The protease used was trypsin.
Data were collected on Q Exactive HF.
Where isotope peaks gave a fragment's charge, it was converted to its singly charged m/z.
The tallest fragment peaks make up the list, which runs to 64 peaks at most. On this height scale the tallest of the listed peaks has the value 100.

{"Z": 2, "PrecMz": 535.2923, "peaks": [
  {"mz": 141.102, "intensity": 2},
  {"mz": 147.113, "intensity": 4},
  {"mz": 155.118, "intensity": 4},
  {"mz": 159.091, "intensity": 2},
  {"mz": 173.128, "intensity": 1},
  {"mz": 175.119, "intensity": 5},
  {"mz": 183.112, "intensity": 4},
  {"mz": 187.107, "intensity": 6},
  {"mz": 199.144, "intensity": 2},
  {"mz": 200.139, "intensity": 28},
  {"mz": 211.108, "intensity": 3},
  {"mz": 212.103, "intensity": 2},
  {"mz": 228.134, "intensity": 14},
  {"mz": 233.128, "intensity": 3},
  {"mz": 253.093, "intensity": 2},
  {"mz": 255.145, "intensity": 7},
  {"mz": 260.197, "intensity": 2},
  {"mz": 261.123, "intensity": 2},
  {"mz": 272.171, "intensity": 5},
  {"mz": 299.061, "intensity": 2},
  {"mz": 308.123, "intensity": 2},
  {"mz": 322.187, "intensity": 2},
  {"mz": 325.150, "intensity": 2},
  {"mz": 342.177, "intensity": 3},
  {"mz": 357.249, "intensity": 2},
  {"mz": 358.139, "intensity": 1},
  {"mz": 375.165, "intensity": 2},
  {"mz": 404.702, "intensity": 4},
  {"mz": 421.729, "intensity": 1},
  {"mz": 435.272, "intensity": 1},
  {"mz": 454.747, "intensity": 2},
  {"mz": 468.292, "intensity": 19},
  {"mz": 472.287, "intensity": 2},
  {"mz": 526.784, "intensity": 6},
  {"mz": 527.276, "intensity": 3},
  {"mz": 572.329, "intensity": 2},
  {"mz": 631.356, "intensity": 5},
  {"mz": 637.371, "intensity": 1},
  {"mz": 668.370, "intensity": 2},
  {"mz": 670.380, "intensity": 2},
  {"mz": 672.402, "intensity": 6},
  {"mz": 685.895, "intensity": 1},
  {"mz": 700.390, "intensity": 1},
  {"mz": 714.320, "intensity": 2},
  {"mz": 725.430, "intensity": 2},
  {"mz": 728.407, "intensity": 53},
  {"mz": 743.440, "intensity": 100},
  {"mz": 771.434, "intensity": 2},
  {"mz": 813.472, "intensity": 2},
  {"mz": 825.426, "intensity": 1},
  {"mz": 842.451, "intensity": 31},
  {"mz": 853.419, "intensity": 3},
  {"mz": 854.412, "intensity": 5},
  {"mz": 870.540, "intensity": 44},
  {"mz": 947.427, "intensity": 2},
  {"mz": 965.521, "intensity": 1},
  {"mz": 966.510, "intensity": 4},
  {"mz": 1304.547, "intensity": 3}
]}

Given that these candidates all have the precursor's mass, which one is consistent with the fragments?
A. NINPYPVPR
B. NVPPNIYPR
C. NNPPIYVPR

The answer is NINPYPVPR, option A.

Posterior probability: 99%
Peak identities:
* 175.119 = y1
* 200.139 = a2
* 211.108 = b2-NH3
* 212.103 = int NP
* 228.134 = b2
* 233.128 = int PY-CO
* 255.145 = y2-NH3
* 261.123 = int PY
* 272.171 = y2
* 325.150 = b3-NH3
* 342.177 = b3
* 375.165 = int NPY
* 421.729 = y7^2
* 468.292 = y4
* 526.784 = precursor-NH3^2
* 631.356 = y5
* 728.407 = y6
* 825.426 = y7-NH3
* 842.451 = y7